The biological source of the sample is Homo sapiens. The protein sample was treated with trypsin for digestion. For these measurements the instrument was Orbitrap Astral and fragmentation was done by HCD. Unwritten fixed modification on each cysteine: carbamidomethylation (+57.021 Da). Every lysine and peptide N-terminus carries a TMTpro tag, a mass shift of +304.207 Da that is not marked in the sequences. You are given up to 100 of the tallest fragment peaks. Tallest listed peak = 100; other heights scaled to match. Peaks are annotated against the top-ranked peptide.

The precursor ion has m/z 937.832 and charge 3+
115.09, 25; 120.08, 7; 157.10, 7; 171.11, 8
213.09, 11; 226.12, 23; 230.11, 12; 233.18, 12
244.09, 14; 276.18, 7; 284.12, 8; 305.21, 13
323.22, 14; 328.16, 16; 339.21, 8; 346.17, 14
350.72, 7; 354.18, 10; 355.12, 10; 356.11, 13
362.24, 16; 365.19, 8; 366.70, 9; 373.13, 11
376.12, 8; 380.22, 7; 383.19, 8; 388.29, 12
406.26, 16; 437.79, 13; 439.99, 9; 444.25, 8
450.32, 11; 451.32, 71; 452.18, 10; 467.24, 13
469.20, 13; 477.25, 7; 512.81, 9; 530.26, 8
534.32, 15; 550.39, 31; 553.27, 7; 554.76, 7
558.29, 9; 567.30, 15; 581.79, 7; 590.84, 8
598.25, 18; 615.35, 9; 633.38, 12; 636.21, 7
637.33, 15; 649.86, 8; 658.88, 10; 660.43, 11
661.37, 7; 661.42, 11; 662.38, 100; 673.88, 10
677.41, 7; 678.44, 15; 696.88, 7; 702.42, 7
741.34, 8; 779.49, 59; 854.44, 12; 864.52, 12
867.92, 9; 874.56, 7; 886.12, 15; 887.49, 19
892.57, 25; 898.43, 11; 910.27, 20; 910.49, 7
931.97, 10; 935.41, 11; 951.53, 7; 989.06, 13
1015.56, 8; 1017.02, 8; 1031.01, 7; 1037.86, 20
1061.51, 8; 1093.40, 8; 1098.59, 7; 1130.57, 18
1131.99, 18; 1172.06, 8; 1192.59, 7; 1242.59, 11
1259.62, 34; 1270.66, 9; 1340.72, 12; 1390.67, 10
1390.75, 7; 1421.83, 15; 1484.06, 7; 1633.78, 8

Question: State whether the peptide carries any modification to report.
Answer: None to report.

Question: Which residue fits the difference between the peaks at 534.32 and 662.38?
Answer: It works out to 128.06, which fits glutamine (Q) (residue mass 128.06).

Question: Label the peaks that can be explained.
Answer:
m/z 120.08: imm(F)
m/z 305.21: intact tag
m/z 328.16: int. PTF-H2O
m/z 346.17: int. PTF
m/z 354.18: int. QQP
m/z 355.12: int. QDE-H2O
m/z 373.13: int. QDE
m/z 376.12: int. DEM
m/z 383.19: int. PSPT
m/z 406.26: b1
m/z 437.79: y5-H2O²⁺
m/z 451.32: y1
m/z 469.20: int. PQQD
m/z 530.26: int. PSPTF
m/z 534.32: b2
m/z 550.39: y2
m/z 598.25: int. PQQDE
m/z 660.43: y3-H2O
m/z 661.42: y3-NH3
m/z 662.38: b3
m/z 678.44: y3
m/z 702.42: y10-H2O²⁺
m/z 779.49: y4
m/z 874.56: y5-H2O
m/z 887.49: b5
m/z 892.57: y5
m/z 1130.57: b7
m/z 1242.59: b8-NH3
m/z 1259.62: b8
m/z 1421.83: y10

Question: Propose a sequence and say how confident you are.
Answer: TQQPQQDEMPSPTFLTQVK (prob. 99%)